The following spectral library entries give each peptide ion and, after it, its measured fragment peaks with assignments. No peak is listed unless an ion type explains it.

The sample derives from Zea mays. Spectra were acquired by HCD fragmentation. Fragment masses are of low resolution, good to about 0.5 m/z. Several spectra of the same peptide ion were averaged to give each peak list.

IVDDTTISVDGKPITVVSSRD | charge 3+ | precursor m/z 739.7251
mz 185.2 | ab 56 | assignment a_2
mz 213.2 | ab 17 | assignment b_2
mz 328.2 | ab 5 | assignment b_3
mz 464.3 | ab 13 | assignment y_4
mz 487.4 | ab 8 | assignment y_9++ or y_14+++
mz 546.4 | ab 5 | assignment y_5-NH3
mz 563.4 | ab 15 | assignment y_5
mz 627.4 | ab 7 | assignment b_6-H2O
mz 637.6 | ab 5 | assignment y_12++
mz 662.4 | ab 8 | assignment y_6
mz 730.6 | ab 24 | assignment y_14++
mz 763.5 | ab 18 | assignment y_7
mz 764.5 | ab 5 | assignment y_7 isotope
mz 787.2 | ab 13 | assignment y_15++
mz 837.7 | ab 16 | assignment y_16++
mz 888.2 | ab 15 | assignment y_17++
mz 945.7 | ab 15 | assignment y_18++
mz 973.7 | ab 100 | assignment y_9
mz 974.6 | ab 58 | assignment y_9 isotope
mz 1003.3 | ab 73 | assignment y_19++
mz 1052.8 | ab 18 | assignment y_20++
mz 1158.7 | ab 23 | assignment y_11
mz 1159.7 | ab 10 | assignment y_11 isotope
mz 1273.8 | ab 22 | assignment y_12
mz 1274.7 | ab 12 | assignment y_12 isotope
mz 1372.8 | ab 7 | assignment y_13
mz 1459.9 | ab 23 | assignment y_14
mz 1460.8 | ab 13 | assignment y_14 isotope
Conf.: secure, 99%

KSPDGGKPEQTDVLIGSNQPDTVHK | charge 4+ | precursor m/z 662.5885
mz 129.1 | ab 64 | assignment y_1-H2O
mz 147.1 | ab 14 | assignment y_1
mz 157.1 | ab 12 | assignment b_3++
mz 216.1 | ab 13 | assignment b_2
mz 243.1 | ab 15 | assignment b_5++ or y_4++
mz 284.1 | ab 29 | assignment y_2
mz 348.7 | ab 22 | assignment y_6++
mz 484.2 | ab 15 | assignment y_4
mz 513.2 | ab 20 | assignment y_9++ or b_10++
mz 542.2 | ab 13 | assignment b_6
mz 563.3 | ab 16 | assignment b_11++
mz 581.2 | ab 12 | assignment y_5-H2O
mz 598.4 | ab 20 | assignment y_11++
mz 599.3 | ab 15 | assignment y_5
mz 611.9 | ab 10 | assignment b_12-H2O++
mz 620.8 | ab 41 | assignment b_12++
mz 670.4 | ab 69 | assignment b_13++ or b_7
mz 678.3 | ab 15 | assignment y_6-H2O
mz 696.3 | ab 100 | assignment y_6
mz 697.3 | ab 36 | assignment y_6 isotope
mz 717.9 | ab 17 | assignment b_14-H2O++
mz 726.7 | ab 43 | assignment b_14++
mz 783.5 | ab 35 | assignment b_15++
mz 811.9 | ab 14 | assignment b_16++
mz 824.5 | ab 13 | assignment y_7
mz 912.5 | ab 14 | assignment b_18++
mz 938.3 | ab 10 | assignment y_8
mz 1025.5 | ab 16 | assignment y_9
mz 1065.5 | ab 11 | assignment y_10-NH3
mz 1082.4 | ab 19 | assignment y_10 or b_21++
Conf.: secure, 99%

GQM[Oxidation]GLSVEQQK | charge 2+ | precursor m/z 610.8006
mz 147.1 | ab 33 | assignment y_1
mz 169.0 | ab 33 | assignment b_2-NH3
mz 186.1 | ab 66 | assignment b_2
mz 257.3 | ab 17 | assignment y_2-H2O
mz 258.2 | ab 36 | assignment y_2-NH3
mz 275.2 | ab 17 | assignment y_2
mz 316.2 | ab 16 | assignment b_3-NH3
mz 333.3 | ab 19 | assignment b_3
mz 385.3 | ab 18 | assignment y_3-H2O
mz 403.3 | ab 16 | assignment y_3
mz 503.3 | ab 12 | assignment b_5
mz 514.3 | ab 14 | assignment y_4-H2O
mz 532.3 | ab 33 | assignment y_4
mz 533.3 | ab 12 | assignment y_4 isotope
mz 631.5 | ab 20 | assignment y_5
mz 718.4 | ab 100 | assignment y_6
mz 719.5 | ab 54 | assignment y_6 isotope
mz 831.6 | ab 18 | assignment y_7
mz 888.6 | ab 60 | assignment y_8
mz 1035.6 | ab 20 | assignment y_9
Conf.: secure, 99%

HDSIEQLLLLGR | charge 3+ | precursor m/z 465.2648
mz 158.1 | ab 13 | assignment y_1-NH3
mz 175.1 | ab 20 | assignment y_1
mz 215.2 | ab 12 | assignment y_2-NH3
mz 227.2 | ab 13 | assignment b_4++
mz 232.2 | ab 20 | assignment y_2
mz 253.1 | ab 24 | assignment b_2
mz 291.9 | ab 11 | assignment b_5++
mz 322.2 | ab 6 | assignment b_3-H2O
mz 328.2 | ab 11 | assignment y_3-NH3
mz 340.2 | ab 19 | assignment b_3
mz 345.3 | ab 52 | assignment y_3
mz 355.7 | ab 6 | assignment b_6++
mz 425.3 | ab 7 | assignment a_4
mz 435.2 | ab 17 | assignment b_4-H2O
mz 453.2 | ab 32 | assignment b_4
mz 454.2 | ab 3 | assignment b_4 isotope
mz 458.3 | ab 100 | assignment y_4
mz 459.4 | ab 16 | assignment y_4 isotope
mz 554.5 | ab 6 | assignment y_5-NH3
mz 564.3 | ab 7 | assignment b_5-H2O
mz 571.5 | ab 76 | assignment y_5
mz 572.4 | ab 14 | assignment y_5 isotope
mz 582.3 | ab 40 | assignment b_5
mz 583.3 | ab 7 | assignment b_5 isotope
mz 684.6 | ab 24 | assignment y_6
mz 685.7 | ab 6 | assignment y_6 isotope
mz 795.5 | ab 10 | assignment a_7 or y_7-NH3
mz 812.7 | ab 4 | assignment y_7
mz 823.5 | ab 27 | assignment b_7
mz 824.5 | ab 8 | assignment b_7 isotope
mz 936.6 | ab 6 | assignment b_8
Conf.: secure, 99%